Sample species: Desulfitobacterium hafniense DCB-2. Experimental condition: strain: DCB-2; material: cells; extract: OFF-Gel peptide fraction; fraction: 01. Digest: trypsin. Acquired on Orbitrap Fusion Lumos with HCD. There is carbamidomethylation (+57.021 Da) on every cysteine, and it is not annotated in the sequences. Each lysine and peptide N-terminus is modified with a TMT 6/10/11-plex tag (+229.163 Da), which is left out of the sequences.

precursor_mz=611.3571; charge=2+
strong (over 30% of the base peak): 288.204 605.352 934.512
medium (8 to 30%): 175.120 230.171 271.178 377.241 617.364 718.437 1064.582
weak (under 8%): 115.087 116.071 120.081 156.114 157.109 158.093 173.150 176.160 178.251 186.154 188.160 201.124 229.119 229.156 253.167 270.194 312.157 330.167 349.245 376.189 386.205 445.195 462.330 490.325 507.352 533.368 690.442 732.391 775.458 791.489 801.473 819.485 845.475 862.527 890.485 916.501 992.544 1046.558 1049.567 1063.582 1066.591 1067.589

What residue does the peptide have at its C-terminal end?
Arginine (R)

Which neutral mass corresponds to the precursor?
Result 1220.700 Da; calc: (m/z − 1.00728) × 2.

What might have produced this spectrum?
FLDLTDIR (confident, 99%)

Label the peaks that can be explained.
imm(F) at 120.081; y(1)-H2O at 157.109; y(1)-NH3 at 158.093; y(1) at 175.120; internal LD-CO at 201.124; internal LD at 229.119; cleaved tag at 230.171; y(2)-H2O at 270.194; y(2)-NH3 at 271.178; y(2) at 288.204; internal DLT-H2O at 312.157; internal DLT at 330.167; a(1) at 349.245; b(1) at 377.241; y(3)-NH3 at 386.205; internal DLTD at 445.195; a(2) at 462.330; b(2) at 490.325; b(3) at 605.352; y(5) at 617.364; a(4) at 690.442; b(4) at 718.437; y(6) at 732.391; a(5) at 791.489; b(5)-H2O at 801.473; b(5) at 819.485; y(7) at 845.475; b(6)-H2O at 916.501; b(6) at 934.512

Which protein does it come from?
Nitrogen regulatory protein P-II (Dhaf_1144, B8G0Y8), residues 53 to 60.